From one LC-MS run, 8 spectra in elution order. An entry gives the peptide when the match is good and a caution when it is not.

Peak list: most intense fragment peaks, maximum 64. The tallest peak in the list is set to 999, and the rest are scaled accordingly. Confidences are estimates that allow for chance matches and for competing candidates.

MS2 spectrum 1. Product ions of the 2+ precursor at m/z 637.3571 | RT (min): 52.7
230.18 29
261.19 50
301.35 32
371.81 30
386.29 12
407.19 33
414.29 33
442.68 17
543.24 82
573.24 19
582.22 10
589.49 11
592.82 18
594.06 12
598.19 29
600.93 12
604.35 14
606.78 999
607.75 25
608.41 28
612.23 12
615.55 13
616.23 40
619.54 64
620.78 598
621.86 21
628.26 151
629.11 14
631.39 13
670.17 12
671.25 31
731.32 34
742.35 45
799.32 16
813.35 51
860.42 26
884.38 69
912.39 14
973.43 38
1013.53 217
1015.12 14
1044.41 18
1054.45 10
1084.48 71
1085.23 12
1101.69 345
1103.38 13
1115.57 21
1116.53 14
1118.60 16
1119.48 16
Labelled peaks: nothing assigned
Shortlist: not identified
Precursor neutral mass: 1272.700 Da

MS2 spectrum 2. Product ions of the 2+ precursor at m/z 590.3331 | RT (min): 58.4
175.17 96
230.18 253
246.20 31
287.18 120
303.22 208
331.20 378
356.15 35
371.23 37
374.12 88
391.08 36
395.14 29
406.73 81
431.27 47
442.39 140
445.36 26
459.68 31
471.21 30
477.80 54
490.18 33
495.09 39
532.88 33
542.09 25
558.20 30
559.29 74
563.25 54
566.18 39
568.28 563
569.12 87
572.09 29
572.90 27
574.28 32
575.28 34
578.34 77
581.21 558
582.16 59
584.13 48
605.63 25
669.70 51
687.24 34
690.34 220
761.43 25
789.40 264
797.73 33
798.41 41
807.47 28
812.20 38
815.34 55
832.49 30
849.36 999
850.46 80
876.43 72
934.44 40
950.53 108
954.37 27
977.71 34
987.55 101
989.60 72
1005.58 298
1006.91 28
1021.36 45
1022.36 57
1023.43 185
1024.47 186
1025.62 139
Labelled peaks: 175.17: y1 +R, 391.08: y3 +SE, 490.18: y4 +V, 849.36: y7 +PYV, 331.20: b1 +(+229.16)-T, 690.34: b4 +PYV, 789.40: b5 +V, 876.43: b6 +S, 1005.58: b7 +E, 287.18: y2-NH3, 374.12: y3-NH3, 987.55: b7-H2O, 303.22: a1, 563.25: a3, 761.43: a5, 581.21: prec-H2O++, 850.46: y7 M+1
Shortlist: {"(+229.16)-TPYVVSER": 0.75, "another sequence or form": 0.25}
Precursor neutral mass: 1178.652 Da

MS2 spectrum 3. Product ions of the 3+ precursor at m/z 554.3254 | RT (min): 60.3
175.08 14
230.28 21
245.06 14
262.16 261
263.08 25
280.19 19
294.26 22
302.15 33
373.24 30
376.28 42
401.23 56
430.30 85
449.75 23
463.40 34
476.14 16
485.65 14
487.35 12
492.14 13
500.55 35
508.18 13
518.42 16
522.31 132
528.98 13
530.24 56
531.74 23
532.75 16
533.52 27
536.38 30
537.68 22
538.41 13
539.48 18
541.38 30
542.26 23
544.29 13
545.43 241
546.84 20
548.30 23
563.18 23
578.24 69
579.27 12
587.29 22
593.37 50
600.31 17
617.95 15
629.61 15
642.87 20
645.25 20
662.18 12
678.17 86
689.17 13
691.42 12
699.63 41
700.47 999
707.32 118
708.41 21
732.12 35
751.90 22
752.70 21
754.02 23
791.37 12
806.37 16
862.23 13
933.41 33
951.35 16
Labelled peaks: 262.16: y2 +SR, 537.68: y10++, 500.55: b5++, 593.37: b7++ +GE, 642.87: b8++ +V, 700.47: b9++ +D
Shortlist: {"(+229.16)-K(+229.16)PTLTGEVDSR": 0.90}
Mods: a TMT 6/10/11-plex tag on the N-terminus and a TMT 6/10/11-plex tag on K1
Precursor neutral mass: 1659.954 Da
Residues whose order the peaks leave open: P2-T5, G6-E7, S10-R11

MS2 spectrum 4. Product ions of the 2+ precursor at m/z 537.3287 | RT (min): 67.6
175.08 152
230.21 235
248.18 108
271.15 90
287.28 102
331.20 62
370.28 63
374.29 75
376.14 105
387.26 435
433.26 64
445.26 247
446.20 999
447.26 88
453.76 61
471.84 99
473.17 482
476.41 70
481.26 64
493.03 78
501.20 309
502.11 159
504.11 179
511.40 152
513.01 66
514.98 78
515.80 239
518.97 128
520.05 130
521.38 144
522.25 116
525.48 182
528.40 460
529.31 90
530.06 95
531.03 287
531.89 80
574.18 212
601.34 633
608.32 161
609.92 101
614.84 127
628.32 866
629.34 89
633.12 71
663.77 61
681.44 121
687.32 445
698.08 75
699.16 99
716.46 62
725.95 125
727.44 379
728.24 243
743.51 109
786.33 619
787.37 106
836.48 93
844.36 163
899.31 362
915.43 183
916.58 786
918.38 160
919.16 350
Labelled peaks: 175.08: y1 +R, 387.26: y3 +VL, 628.32: y5 +QI, 743.51: y6 +D, 331.20: b1 +(+229.16)-T, 446.20: b2 +D, 574.18: b3 +Q, 687.32: b4 +I, 786.33: b5 +V, 899.31: b6 +L, 370.28: y3-NH3, 528.40: prec-H2O++, 447.26: b2 M+1, 629.34: y5 M+1, 787.37: b5 M+1
Shortlist: {"(+229.16)-TDQIVLR": 0.80, "another sequence or form": 0.20}
Precursor neutral mass: 1072.643 Da

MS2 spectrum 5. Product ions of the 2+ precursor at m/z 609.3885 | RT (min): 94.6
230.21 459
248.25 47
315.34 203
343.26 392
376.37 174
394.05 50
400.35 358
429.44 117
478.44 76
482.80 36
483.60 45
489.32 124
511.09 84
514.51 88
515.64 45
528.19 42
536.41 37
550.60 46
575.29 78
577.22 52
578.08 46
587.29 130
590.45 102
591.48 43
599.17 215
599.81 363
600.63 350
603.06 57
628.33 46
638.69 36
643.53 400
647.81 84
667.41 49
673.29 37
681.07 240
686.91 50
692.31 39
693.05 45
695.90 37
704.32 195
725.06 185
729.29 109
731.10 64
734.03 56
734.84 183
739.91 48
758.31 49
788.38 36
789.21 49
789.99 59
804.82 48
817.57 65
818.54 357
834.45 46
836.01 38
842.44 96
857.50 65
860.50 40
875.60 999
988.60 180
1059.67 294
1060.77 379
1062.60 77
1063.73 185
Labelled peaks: 376.37: y1 +K(+229.16), 489.32: y2 +L, 590.45: y3 +T, 818.54: y5 +PM, 875.60: y6 +G, 343.26: b1 +(+229.16)-I, 400.35: b2 +G, 628.33: b4 +PM, 842.44: b6 +TL, 857.50: y6-H2O, 429.44: y6-H2O++, 315.34: a1, 591.48: y3 M+1
Shortlist: {"(+229.16)-IGPMTLK(+229.16)": 0.50, "another sequence or form": 0.50}
Precursor neutral mass: 1216.762 Da

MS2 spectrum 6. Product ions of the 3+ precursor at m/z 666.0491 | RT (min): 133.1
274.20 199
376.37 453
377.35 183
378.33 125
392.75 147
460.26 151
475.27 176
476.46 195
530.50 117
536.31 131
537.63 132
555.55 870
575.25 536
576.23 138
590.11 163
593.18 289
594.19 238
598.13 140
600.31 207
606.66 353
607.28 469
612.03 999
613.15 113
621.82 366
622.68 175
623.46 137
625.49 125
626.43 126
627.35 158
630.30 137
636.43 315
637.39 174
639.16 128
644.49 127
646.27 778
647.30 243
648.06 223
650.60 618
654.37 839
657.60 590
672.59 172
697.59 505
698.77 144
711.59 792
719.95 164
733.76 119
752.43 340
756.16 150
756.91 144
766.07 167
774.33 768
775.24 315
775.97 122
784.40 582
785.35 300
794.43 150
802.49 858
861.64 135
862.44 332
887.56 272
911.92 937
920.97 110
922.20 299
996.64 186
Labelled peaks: nothing assigned
Shortlist: no confident match
Precursor neutral mass: 1995.125 Da

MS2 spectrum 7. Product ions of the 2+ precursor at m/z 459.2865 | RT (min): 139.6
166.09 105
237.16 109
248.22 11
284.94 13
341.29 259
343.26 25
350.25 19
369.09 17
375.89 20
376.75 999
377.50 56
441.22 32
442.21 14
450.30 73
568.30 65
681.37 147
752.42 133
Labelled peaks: nothing assigned
Shortlist: not identified
Precursor neutral mass: 916.558 Da

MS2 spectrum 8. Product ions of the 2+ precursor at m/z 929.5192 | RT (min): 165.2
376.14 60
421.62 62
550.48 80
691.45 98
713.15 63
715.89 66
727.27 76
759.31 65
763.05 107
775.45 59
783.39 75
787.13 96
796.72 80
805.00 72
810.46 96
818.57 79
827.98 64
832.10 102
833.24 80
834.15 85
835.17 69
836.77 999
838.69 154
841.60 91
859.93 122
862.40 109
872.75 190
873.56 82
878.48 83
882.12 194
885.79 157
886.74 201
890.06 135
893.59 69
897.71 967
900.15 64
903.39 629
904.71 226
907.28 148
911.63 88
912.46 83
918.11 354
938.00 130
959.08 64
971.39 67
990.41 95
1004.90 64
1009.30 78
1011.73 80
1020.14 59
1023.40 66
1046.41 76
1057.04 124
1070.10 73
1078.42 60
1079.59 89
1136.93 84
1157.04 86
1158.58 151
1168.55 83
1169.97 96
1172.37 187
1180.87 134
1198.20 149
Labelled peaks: nothing assigned
Shortlist: unidentified
Precursor neutral mass: 1857.024 Da

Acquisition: Sample source (organism): Paratrimastix pyriformis. Recorded for this sample: material: cells; tmt channels: differential centrifugation subcellular fractions (LOPIT). The protease here was trypsin. These are CID spectra acquired on Orbitrap Fusion. Low-resolution MS/MS; allow 0.5 m/z on fragment masses.